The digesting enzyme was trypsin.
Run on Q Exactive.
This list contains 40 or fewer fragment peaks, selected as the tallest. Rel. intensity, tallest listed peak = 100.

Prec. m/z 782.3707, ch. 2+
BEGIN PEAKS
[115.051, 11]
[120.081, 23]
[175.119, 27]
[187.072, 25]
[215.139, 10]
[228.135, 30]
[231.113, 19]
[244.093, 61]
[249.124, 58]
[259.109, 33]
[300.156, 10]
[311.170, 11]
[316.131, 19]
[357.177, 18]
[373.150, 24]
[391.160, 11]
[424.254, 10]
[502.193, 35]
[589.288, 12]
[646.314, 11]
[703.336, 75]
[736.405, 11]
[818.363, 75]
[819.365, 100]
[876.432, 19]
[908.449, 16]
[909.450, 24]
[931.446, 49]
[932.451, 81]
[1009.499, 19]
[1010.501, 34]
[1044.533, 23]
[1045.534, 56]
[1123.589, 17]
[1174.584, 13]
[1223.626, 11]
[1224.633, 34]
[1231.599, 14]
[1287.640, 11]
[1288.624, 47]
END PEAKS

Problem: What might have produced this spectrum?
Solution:
#1 EFGGELIDGGPWMR, probability 0.99

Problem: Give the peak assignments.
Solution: 175.119 (y1), 589.288 (y4), 646.314 (y5), 703.336 (y6), 818.363 (y7), 931.446 (y8), 1044.533 (y9), 391.160 (b4), 259.109 (b2-H2O), 316.131 (b3-H2O), 373.150 (b4-H2O), 502.193 (b5-H2O), 249.124 (a2), 115.051 (int. GG), 187.072 (int. GE), 244.093 (int. GGE), 300.156 (int. GEL), 357.177 (int. GGEL), 120.081 (immonium F)

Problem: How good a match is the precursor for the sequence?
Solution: Calculated m/z: 782.3667; error: +5.2 ppm.

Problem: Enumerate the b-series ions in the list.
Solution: b4.

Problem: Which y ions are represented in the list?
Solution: y1, y4, y5, y6, y7, y8 and y9.

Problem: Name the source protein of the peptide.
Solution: Isocitrate dehydrogenase [NADP] (VL15_38600, A0A0J5VW45, Burkholderia cepacia), residues 254 to 267; it is shared, with other genes numbering 8.